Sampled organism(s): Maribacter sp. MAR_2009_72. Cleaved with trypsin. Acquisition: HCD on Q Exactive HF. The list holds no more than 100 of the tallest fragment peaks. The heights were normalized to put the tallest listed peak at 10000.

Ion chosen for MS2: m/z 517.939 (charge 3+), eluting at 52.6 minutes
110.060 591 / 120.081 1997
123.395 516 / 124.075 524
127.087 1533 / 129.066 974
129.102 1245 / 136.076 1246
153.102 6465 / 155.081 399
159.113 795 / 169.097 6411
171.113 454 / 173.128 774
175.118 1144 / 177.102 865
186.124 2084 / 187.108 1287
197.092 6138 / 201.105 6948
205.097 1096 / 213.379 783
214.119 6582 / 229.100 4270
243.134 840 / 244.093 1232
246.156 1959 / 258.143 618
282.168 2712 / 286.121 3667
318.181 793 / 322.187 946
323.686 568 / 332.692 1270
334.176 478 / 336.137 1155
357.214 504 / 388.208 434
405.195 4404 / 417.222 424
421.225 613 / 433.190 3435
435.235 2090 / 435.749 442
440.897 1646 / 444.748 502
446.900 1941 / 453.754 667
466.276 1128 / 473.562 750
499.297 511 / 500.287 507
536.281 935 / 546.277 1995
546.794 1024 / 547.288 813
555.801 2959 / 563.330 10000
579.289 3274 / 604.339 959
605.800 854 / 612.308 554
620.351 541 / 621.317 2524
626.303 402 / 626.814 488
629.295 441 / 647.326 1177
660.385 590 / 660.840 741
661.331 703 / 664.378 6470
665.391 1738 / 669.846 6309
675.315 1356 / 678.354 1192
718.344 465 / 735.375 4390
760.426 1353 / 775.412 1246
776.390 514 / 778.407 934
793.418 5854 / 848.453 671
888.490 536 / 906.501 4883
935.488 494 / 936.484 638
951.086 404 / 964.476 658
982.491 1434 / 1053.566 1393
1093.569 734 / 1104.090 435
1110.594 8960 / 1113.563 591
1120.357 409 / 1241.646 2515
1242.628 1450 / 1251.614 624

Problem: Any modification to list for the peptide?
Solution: No modifications to list.

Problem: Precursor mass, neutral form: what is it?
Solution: Computed: 1550.795 Da. Method: (m/z − 1.00728) × 3.

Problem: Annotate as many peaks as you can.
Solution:
ion	m/z
y3 +YRK	466.276
y4 +P	563.330
y4++	282.168
y5 +T	664.378
y5++	332.692
y6 +E	793.418
y7 +L	906.501
y7++	453.754
y8 +F	1053.566
y9 +G	1110.594
y9++	555.801
y10 +M	1241.646
y10++	621.317
y11++ +P	669.846
y11+++	446.900
b2 +VN	214.119
y1-H2O	129.102
y5-H2O++	323.686
y6-H2O	775.412
y6-NH3	776.390
y6-H2O++	388.208
y7-H2O	888.490
y7-H2O++	444.748
y9-NH3	1093.569
y9-H2O++	546.794
y9-NH3++	547.288
y10-H2O++	612.308
y11-H2O++	660.840
y11-NH3++	661.331
b2-NH3	197.092
a2	186.124
int. GF-CO	177.102
int. PM-CO	201.105
int. GF	205.097
int. PM	229.100
int. LE	243.134
int. PMG	286.121
int. GFL	318.181
int. MGF	336.137
int. PYR	417.222
int. PMGF	433.190
int. PMGFL	546.277
int. PMGFLE	675.315
immonium F	120.081
immonium Y	136.076

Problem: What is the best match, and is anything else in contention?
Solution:
1) VNPMGFLETPYRK (prob. 0.99)
Likely interfering peptide: VSIGVGAEFR, 2+, precursor 517.79. Ions: y1 175.118, b2 187.108, y2 322.187, b4 357.214, y5 579.289, y6 678.354, y7 735.375, y9 935.488